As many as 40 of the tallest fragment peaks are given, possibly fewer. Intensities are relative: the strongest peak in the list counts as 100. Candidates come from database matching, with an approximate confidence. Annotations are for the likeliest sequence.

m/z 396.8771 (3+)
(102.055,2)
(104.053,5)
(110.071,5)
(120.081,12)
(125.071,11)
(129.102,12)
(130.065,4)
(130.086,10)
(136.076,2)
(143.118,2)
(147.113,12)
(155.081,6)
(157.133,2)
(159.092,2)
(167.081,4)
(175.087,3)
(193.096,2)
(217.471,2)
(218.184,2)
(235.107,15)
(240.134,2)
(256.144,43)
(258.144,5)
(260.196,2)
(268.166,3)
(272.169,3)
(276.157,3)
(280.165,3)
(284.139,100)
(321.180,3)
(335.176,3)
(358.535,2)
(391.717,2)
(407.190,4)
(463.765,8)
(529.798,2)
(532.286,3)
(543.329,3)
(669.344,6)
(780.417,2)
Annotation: y1 (147.113), y2 (276.157), y3 (407.190), y7++ (463.765), y8+++ (358.535), b4 (532.286), b5 (669.344), b5++ (335.176), b6++ (391.717), y1-H2O (129.102), y1-NH3 (130.086), y2-H2O (258.144), a2 (235.107), immonium E (102.055), immonium M (104.053), immonium H (110.071), immonium F (120.081)
Peptide: DFIRHLMEK [99%]
Formula: C53H85N15O14S; Theoretical neutral mass: 1187.6121 Da; Backbone bonds with an ion: 7 of 8; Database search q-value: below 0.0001; Source protein: Calcium/calmodulin-dependent protein kinase type 1 (Camk1, Q91YS8); Location: 251-259; Residues whose order the peaks leave open: I3-R4

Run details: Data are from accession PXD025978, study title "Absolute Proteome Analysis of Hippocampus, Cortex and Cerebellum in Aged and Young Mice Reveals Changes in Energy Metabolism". Source species: Mus musculus. Digestion of the proteins employed trypsin. Fragmentation was carried out by HCD, with Q Exactive HF as the instrument.